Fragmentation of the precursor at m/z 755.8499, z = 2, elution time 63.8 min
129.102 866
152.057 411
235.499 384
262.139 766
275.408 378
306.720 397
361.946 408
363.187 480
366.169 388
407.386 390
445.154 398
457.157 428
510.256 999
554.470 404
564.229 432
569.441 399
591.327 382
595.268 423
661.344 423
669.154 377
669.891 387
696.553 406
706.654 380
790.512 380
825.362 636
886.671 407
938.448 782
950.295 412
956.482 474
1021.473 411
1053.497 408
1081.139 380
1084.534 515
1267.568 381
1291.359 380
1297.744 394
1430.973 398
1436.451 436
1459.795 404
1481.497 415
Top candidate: KDDDVIDAEFTDK [high, 99%]
Mass error: +1.2 ppm; Matched intensity: 31%; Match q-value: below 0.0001; Observed mass: 1509.685 Da; Residues the ladder does not order: K1-D2, D3-V5, D7-E9, D12-K13
Fragment assignments:
129.102 866 y(1)-H2O
152.057 411 n/a
235.499 384 n/a
262.139 766 y(2)
275.408 378 n/a
306.720 397 n/a
361.946 408 n/a
363.187 480 y(3)
366.169 388 n/a
407.386 390 n/a
445.154 398 internal DDDV
457.157 428 b(4)-NH3
510.256 999 y(4)
554.470 404 n/a
564.229 432 n/a
569.441 399 n/a
591.327 382 n/a
595.268 423 n/a
661.344 423 n/a
669.154 377 n/a
669.891 387 n/a
696.553 406 n/a
706.654 380 n/a
790.512 380 n/a
825.362 636 y(7)
886.671 407 n/a
938.448 782 y(8)
950.295 412 n/a
956.482 474 n/a
1021.473 411 n/a
1053.497 408 n/a
1081.139 380 n/a
1084.534 515 n/a
1267.568 381 y(11)
1291.359 380 n/a
1297.744 394 n/a
1430.973 398 n/a
1436.451 436 n/a
1459.795 404 n/a
1481.497 415 n/a

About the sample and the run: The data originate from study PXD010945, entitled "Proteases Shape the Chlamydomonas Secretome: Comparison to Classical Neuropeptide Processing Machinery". The sample derives from Chlamydomonas reinhardtii. Digestion: trypsin. Analysis was carried out on Orbitrap Fusion.